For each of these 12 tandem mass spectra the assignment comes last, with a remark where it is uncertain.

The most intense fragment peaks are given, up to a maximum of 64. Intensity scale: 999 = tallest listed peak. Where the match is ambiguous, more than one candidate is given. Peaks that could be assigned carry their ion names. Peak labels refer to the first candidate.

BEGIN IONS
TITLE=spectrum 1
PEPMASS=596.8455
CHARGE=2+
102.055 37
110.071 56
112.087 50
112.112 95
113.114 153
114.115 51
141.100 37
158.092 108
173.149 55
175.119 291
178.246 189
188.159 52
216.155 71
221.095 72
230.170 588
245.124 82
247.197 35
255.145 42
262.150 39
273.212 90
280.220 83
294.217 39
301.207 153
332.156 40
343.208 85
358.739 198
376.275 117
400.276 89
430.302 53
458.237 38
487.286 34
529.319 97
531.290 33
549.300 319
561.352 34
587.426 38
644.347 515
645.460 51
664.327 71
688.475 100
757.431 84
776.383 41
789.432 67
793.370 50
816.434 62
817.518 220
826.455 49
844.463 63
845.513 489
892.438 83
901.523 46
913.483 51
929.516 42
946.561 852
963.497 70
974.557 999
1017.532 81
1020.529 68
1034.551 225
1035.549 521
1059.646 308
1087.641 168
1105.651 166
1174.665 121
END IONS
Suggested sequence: none found

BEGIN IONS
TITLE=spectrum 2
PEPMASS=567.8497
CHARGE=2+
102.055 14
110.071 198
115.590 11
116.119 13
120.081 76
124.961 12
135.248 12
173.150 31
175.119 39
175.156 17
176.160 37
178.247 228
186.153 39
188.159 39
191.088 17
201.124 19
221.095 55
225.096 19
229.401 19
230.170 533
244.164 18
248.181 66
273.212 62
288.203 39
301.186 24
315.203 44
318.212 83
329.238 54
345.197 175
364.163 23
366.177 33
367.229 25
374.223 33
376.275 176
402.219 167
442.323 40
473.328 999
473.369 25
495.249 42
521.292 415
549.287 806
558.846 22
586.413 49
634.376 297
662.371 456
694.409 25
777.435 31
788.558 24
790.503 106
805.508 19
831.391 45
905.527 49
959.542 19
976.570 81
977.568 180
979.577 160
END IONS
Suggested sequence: no reliable match

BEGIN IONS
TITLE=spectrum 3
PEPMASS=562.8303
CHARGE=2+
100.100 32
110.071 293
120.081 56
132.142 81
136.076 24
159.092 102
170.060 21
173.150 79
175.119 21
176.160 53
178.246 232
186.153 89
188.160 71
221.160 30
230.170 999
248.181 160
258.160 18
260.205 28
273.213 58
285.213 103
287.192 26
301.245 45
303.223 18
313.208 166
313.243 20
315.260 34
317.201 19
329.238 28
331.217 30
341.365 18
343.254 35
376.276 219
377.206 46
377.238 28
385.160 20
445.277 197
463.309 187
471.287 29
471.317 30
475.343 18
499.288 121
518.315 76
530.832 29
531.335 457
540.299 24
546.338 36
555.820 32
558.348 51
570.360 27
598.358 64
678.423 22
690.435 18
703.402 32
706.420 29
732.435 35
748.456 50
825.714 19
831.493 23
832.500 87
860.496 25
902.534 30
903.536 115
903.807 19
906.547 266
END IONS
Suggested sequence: unknown

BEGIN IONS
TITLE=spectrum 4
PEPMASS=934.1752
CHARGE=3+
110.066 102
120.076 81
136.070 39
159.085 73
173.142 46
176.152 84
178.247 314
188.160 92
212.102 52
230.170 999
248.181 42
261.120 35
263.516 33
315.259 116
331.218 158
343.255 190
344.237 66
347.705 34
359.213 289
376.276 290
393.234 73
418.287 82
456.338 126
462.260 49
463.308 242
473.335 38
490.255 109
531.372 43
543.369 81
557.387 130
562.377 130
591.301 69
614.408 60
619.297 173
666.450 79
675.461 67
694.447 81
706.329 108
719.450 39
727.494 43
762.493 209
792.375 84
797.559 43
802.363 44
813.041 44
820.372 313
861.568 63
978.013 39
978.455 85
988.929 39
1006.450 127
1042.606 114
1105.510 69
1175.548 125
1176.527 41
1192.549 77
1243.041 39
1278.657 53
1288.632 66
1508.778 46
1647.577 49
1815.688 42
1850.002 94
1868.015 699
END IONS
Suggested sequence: unassigned

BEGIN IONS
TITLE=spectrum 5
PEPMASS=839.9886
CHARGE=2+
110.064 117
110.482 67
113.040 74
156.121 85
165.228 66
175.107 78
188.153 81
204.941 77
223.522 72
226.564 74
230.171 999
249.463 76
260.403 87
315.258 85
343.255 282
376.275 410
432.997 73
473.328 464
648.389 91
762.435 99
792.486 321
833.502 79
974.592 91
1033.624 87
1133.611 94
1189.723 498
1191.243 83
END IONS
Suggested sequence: no peptide assigned

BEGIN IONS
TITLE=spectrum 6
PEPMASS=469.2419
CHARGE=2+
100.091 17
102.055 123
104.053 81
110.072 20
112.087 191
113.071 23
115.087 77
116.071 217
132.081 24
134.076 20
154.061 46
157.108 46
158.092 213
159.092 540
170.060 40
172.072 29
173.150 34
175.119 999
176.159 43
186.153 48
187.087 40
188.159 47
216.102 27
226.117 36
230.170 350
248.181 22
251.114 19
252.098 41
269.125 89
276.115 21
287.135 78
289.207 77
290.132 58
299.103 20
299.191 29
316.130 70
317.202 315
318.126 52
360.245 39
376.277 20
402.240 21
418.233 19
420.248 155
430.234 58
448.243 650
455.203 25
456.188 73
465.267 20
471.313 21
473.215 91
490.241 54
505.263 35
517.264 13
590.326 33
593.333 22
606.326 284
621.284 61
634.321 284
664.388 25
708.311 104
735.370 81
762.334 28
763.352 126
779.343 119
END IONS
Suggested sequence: unidentified

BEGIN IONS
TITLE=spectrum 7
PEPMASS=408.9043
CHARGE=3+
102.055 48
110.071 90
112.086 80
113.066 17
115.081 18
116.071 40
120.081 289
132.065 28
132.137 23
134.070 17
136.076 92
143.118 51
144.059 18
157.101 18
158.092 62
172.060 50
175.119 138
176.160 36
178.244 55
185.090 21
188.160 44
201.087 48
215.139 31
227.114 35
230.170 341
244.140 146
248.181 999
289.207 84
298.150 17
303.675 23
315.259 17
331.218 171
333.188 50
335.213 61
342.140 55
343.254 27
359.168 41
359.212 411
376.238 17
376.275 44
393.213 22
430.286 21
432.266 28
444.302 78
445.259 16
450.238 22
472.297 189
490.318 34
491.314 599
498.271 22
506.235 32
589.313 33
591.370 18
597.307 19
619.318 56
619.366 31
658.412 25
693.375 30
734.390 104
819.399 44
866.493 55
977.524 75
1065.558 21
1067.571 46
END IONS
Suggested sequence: unidentified

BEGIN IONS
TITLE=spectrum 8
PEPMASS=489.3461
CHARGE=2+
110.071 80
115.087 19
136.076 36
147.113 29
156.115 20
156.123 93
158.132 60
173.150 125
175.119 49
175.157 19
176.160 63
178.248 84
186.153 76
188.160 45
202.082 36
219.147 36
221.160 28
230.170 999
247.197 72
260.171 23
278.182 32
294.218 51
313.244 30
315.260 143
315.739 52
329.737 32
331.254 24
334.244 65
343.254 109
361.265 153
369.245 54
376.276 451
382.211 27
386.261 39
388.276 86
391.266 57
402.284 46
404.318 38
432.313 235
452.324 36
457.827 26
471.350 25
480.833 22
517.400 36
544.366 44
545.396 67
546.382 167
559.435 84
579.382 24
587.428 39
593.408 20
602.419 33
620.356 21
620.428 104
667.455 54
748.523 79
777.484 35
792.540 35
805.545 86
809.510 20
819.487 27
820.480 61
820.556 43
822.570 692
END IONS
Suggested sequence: no confident match

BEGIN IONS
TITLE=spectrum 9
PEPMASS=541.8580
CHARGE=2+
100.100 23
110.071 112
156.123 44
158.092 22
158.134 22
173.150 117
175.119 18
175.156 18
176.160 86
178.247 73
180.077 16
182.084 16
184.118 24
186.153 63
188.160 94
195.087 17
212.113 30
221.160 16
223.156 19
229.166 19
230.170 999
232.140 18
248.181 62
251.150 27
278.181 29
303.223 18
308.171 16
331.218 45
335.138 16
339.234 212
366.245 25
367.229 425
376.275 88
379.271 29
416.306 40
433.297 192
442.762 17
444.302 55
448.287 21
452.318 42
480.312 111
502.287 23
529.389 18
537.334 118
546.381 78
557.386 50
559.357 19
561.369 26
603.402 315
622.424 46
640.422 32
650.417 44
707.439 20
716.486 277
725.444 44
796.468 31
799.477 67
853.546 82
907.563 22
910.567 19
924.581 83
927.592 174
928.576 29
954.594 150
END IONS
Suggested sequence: not identified

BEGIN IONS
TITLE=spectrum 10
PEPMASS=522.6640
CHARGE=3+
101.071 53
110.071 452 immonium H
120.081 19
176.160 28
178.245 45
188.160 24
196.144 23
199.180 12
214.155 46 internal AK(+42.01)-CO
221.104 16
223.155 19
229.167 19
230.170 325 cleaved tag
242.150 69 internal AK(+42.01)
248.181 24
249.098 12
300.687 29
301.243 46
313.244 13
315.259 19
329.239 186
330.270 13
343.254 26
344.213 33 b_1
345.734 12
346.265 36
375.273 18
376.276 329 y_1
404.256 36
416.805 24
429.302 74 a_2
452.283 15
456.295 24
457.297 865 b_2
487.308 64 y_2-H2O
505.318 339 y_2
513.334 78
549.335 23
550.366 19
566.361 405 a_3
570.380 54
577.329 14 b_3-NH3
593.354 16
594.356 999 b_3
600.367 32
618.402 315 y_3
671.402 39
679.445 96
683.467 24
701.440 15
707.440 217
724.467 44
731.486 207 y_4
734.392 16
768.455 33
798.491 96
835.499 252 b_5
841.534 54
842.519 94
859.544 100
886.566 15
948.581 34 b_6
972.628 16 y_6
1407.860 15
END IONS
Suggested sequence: (+229.16)-NLHAK(+42.01)IIEK(+229.16)
Confidence: 0.99
Alternative assignments: none in contention
Modified residues: a TMT 6/10/11-plex tag on the N-terminus, acetylation on K5 and a TMT 6/10/11-plex tag on K9; Molecular formula: C66[13C]8H126N16[15N]2O18; Theoretical neutral mass: 1564.9707 Da; Matched intensity: 72%; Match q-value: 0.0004; Order not fixed by the main ion series: A4-K5

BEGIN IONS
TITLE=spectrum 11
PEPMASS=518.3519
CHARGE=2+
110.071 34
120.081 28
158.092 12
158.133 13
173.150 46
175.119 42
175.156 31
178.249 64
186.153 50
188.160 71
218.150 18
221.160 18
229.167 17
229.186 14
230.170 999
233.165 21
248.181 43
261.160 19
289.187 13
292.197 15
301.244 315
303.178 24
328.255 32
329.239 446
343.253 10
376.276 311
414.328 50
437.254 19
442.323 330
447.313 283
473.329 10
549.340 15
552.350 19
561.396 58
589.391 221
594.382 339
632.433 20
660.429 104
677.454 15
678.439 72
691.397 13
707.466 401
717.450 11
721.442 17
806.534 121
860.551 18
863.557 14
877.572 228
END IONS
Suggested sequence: no confident match

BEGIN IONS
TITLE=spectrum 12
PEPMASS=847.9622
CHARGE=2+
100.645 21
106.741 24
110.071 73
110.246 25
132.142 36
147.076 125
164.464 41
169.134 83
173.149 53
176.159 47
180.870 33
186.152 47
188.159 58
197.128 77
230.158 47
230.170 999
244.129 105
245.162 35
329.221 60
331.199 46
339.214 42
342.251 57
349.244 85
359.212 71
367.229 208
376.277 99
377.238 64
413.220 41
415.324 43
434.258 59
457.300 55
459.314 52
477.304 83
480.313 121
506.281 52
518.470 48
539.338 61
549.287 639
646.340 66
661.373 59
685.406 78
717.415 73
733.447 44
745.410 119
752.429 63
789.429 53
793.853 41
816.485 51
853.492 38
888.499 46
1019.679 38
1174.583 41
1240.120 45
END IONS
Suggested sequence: none found

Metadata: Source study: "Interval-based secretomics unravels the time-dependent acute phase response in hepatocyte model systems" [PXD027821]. The specimen is from Homo sapiens. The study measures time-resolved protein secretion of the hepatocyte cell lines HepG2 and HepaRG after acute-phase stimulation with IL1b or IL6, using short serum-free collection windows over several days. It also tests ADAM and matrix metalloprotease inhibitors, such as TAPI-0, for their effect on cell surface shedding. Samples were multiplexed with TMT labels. The proteins underwent trypsin digestion. The mass spectrometer used for acquisition was Q Exactive.